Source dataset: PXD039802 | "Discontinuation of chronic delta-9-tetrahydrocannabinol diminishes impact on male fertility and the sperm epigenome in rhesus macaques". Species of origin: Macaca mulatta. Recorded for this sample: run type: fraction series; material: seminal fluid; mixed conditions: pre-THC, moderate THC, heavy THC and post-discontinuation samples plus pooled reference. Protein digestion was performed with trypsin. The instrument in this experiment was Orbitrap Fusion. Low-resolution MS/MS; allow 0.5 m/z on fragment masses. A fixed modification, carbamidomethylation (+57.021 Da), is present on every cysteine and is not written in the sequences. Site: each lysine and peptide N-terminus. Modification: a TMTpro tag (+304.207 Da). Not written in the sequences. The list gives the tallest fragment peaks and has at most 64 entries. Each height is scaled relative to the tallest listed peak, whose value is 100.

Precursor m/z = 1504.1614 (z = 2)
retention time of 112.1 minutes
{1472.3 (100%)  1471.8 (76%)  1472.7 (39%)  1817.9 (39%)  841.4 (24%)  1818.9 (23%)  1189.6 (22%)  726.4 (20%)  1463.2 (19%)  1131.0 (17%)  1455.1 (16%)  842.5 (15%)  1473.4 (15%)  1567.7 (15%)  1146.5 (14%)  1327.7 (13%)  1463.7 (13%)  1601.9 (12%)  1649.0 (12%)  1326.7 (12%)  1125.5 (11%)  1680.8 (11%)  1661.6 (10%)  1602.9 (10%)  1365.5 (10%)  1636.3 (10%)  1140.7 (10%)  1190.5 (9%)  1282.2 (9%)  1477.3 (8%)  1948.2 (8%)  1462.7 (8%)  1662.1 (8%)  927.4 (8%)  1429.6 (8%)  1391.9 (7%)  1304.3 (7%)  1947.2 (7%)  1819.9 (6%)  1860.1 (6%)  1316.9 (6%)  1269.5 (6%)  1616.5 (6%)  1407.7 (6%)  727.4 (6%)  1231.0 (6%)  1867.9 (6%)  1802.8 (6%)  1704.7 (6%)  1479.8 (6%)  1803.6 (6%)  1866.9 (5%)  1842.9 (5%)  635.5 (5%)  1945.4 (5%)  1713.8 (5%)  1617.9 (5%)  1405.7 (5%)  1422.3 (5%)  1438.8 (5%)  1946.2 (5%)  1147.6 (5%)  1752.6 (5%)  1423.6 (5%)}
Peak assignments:
726.4	y(6)
727.4	y(6) M+1
841.4	y(7)
842.5	y(7) M+1
927.4	b(5)
1140.7	y(10)
1189.6	b(7)
1190.5	b(7) M+1
1326.7	y(12)
1405.7	b(9)
1438.8	y(13)-17
1713.8	y(15)-18
1818.9	y(16)
1819.9	y(16) M+1
1867.9	b(13)
Call: DSQYEM(ox)DSEFEGELADDLAGFYR
Est. probability: 0.90
Next best: none found
Modifications: oxidation on M6
Formula: C124[13C]7H188N28[15N]2O49S
Theoretical neutral mass: 3006.3038 Da
Intensity explained: 21%
Bond coverage: 7 of 22
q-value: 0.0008
Source protein: Aminopeptidase (ANPEP, F6VKN1)
Location: 174-196
Measured neutral mass: 3006.308 Da